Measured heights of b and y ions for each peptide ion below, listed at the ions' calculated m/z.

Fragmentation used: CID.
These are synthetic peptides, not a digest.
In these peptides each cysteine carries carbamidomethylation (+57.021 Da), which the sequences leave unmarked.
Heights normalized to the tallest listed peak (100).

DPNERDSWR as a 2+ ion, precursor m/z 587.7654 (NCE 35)
175.119	1	y1
213.087	1	b2
282.132	1	y4 2+
306.640	1	b5 2+
327.130	1	b3
360.183	1	y5 2+
361.198	1	y2
364.154	1	b6 2+
424.704	1	y6 2+
448.230	6	y3
456.173	1	b4
481.726	3	y7 2+
500.710	1	b8 2+
530.252	100	y8 2+
563.257	1	y4
612.274	3	b5
719.358	1	y5
727.301	3	b6
814.333	1	b7
848.401	1	y6
962.444	1	y7
1000.412	1	b8

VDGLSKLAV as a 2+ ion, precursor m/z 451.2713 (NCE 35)
189.123	8	y2
215.103	32	b2
259.171	1	y5 2+
272.124	11	b3
302.207	2	y3
315.713	1	y6 2+
344.224	1	y7 2+
357.213	19	b7 2+
385.208	20	b4
392.732	11	b8 2+
401.737	1	y8 2+
430.302	12	y4
472.240	2	b5
517.334	100	y5
600.335	4	b6
630.419	5	y6
687.440	81	y7
713.419	13	b7
784.456	42	b8
802.467	15	y8

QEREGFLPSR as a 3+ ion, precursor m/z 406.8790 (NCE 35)
175.119	3	y1
180.106	14	y3 2+
207.608	1	b3 2+
236.648	5	y4 2+
258.108	2	b2
262.151	6	y2
272.130	1	b4 2+
300.640	1	b5 2+
310.182	2	y5 2+
359.204	100	y3
374.175	10	b6 2+
403.214	1	y7 2+
414.210	1	b3
430.717	22	b7 2+
472.288	32	y4
479.243	1	b8 2+
481.264	8	y8 2+
522.759	1	b9 2+
543.252	1	b4
545.786	3	y9 2+
600.274	2	b5
619.356	1	y5
676.378	1	y6
747.342	6	b6
860.426	3	b7

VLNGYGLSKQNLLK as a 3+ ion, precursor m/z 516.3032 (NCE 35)
147.113	1	y1
187.144	1	y3 2+
213.160	11	b2
244.166	1	y4 2+
260.197	1	y2
308.195	1	y5 2+
327.203	1	b3
372.242	1	y6 2+
373.281	1	y3
384.224	1	b4
415.758	1	y7 2+
466.764	1	b9 2+
472.300	1	y8 2+
487.324	1	y4
500.811	2	y9 2+
547.287	1	b5
582.343	2	y10 2+
587.814	1	b11 2+
604.309	1	b6
610.854	8	y11 2+
615.382	1	y5
644.356	1	b12 2+
667.875	100	y12 2+
700.898	1	b13 2+
717.393	2	b7
724.417	22	y13 2+
743.477	1	y6
804.425	1	b8
830.509	1	y7
932.520	1	b9
943.594	1	y8
1000.615	1	y9
1060.579	1	b10
1163.678	1	y10
1287.706	1	b12

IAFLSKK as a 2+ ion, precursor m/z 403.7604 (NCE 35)
147.113	4	y1
185.128	30	b2
238.166	1	y4 2+
275.208	1	y2
311.700	18	y5 2+
330.708	1	b6 2+
332.197	10	b3
347.218	6	y6 2+
362.240	13	y3
445.281	3	b4
475.324	19	y4
532.313	2	b5
622.392	100	y5
660.408	3	b6
693.429	27	y6

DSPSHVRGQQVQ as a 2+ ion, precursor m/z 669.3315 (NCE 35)
203.066	1	b2
246.145	1	y2
300.119	1	b3
312.143	1	b6 2+
358.196	1	y6 2+
374.203	2	y3
387.151	1	b4
390.193	1	b7 2+
418.704	1	b8 2+
476.260	7	y8 2+
482.733	2	b9 2+
502.262	1	y4
519.776	3	y9 2+
524.210	10	b5
546.763	61	b10 2+
568.302	66	y10 2+
596.297	100	b11 2+
611.818	63	y11 2+
623.278	14	b6
715.385	18	y6
779.379	9	b7
814.453	13	y7
836.401	2	b8
951.512	6	y8
964.460	10	b9
1038.544	4	y9
1092.518	4	b10
1135.597	1	y10
1191.587	3	b11
1222.629	1	y11

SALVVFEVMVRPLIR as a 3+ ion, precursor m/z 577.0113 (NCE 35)
159.076	1	b2
175.119	1	y1
201.147	1	y3 2+
249.674	1	y4 2+
272.160	17	b3
288.203	1	y2
327.724	2	y5 2+
371.229	18	b4
401.287	1	y3
442.779	9	y7 2+
470.297	11	b5
492.313	6	y8 2+
498.340	12	y4
556.834	7	y9 2+
630.368	37	y10 2+
654.441	1	y5
679.902	100	y11 2+
721.415	1	b13 2+
729.437	81	y12 2+
746.408	2	b7
753.509	1	y6
785.979	61	y13 2+
821.497	1	y14 2+
845.477	1	b8
884.550	1	y7
976.517	1	b9
983.618	1	y8
1075.586	1	b10
1231.687	1	b11

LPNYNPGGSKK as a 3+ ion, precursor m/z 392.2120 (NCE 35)
138.108	1	y2 2+
147.113	1	y1
181.624	1	y3 2+
210.134	1	y4 2+
211.144	3	b2
275.208	1	y2
287.171	15	y6 2+
325.187	1	b3
344.193	1	y7 2+
362.240	1	y3
419.261	8	y4
425.725	2	y8 2+
476.283	4	y5
482.746	30	y9 2+
488.250	4	b4
514.762	2	b10 2+
531.272	100	y10 2+
573.336	4	y6
602.293	12	b5
687.378	1	y7
699.346	1	b6
756.367	1	b7
813.389	1	b8
850.442	1	y8
900.421	1	b9
964.485	1	y9

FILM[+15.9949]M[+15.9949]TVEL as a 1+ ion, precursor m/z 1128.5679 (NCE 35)
360.213	1	y3
374.244	2	b3
461.261	1	y4
521.279	8	b4
608.296	22	y5
668.315	14	b5
755.331	23	y6
769.362	17	b6
868.415	100	y7
868.431	100	b7
981.500	1	y8
997.473	99	b8

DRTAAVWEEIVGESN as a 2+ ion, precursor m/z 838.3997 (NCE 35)
272.135	1	b2
349.135	2	y3
373.183	5	b3
406.157	21	y4
444.220	4	b4
465.227	2	b8 2+
505.225	27	y5
515.257	11	b5
529.749	3	b9 2+
586.291	8	b10 2+
614.326	59	b6
618.309	14	y6
635.825	8	b11 2+
664.336	6	b12 2+
728.857	29	b13 2+
747.352	14	y7
772.373	57	b14 2+
780.886	28	y14 2+
800.405	39	b7
876.395	15	y8
929.448	20	b8
1058.490	19	b9
1062.474	43	y9
1161.542	8	y10
1171.574	58	b10
1232.579	3	y11
1270.643	100	b11
1303.616	2	y12
1327.664	9	b12
1404.664	2	y13
1456.707	24	b13
1543.739	1	b14
1560.765	1	y14

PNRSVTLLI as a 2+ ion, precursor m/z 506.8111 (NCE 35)
212.103	1	b2
228.122	1	b4 2+
245.186	18	y2
277.656	2	b5 2+
328.180	9	b6 2+
358.270	2	y3
368.204	8	b3
384.722	53	b7 2+
401.263	1	y7 2+
441.264	100	b8 2+
455.236	2	b4
458.285	1	y8 2+
459.318	2	y4
554.305	14	b5
558.386	1	y5
645.418	1	y6
655.352	10	b6
768.436	50	b7
801.519	1	y7
881.520	17	b8
915.562	1	y8

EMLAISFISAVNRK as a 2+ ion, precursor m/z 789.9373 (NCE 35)
261.090	4	b2
303.214	2	y2
374.174	7	b3
394.243	1	y7 2+
417.257	9	y3
445.212	12	b4
467.777	1	y8 2+
511.293	5	y9 2+
516.325	11	y4
558.296	5	b5
567.835	11	y10 2+
587.362	16	y5
603.354	20	y11 2+
645.328	5	b6
659.896	34	y12 2+
674.394	47	y6
725.416	14	y13 2+
787.478	1	y7
792.396	2	b7
905.480	3	b8
934.547	31	y8
992.512	1	b9
1021.579	100	y9
1063.549	1	b10
1134.663	30	y10
1162.618	2	b11
1205.700	14	y11
1276.661	1	b12
1318.784	4	y12
1432.762	3	b13
1449.825	1	y13

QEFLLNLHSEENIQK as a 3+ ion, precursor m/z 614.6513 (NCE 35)
251.653	1	y4 2+
258.108	3	b2
275.171	1	y2
316.174	1	y5 2+
388.255	14	y3
405.177	1	b3
424.211	1	y7 2+
492.741	4	y8 2+
498.269	2	b8 2+
502.298	9	y4
518.261	2	b4
541.785	1	b9 2+
549.283	14	y9 2+
606.304	60	y10 2+
606.306	60	b10 2+
631.341	2	y5
631.345	2	b5
662.846	100	y11 2+
719.388	20	y12 2+
727.849	2	b12 2+
760.384	2	y6
784.391	2	b13 2+
792.923	36	y13 2+
847.416	7	y7
848.420	6	b14 2+
857.444	2	y14 2+
858.472	1	b7
984.474	1	y8
995.531	1	b8
1082.563	1	b9
1437.770	1	y12

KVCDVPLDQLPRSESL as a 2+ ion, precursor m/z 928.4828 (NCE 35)
348.177	1	y3
388.201	3	b3
435.209	1	y4
464.234	1	b8 2+
465.256	1	y8 2+
503.228	15	b4
528.263	1	b9 2+
591.310	2	y5
602.297	25	b5
627.838	3	y11 2+
633.332	1	b11 2+
677.372	1	y12 2+
688.362	38	y6
699.349	1	b6
711.382	5	b12 2+
754.898	1	b13 2+
801.446	10	y7
812.433	4	b7
814.901	1	y14 2+
819.419	14	b14 2+
862.935	6	b15 2+
864.435	3	y15 2+
927.460	1	b8
929.505	1	y8
1044.532	8	y9
1055.519	3	b9
1157.616	3	y10
1168.603	14	b10
1254.669	100	y11
1265.656	1	b11
1353.737	24	y12
1421.757	1	b12
1468.764	5	y13
1508.789	1	b13
1628.795	6	y14
1637.832	1	b14
1727.863	2	y15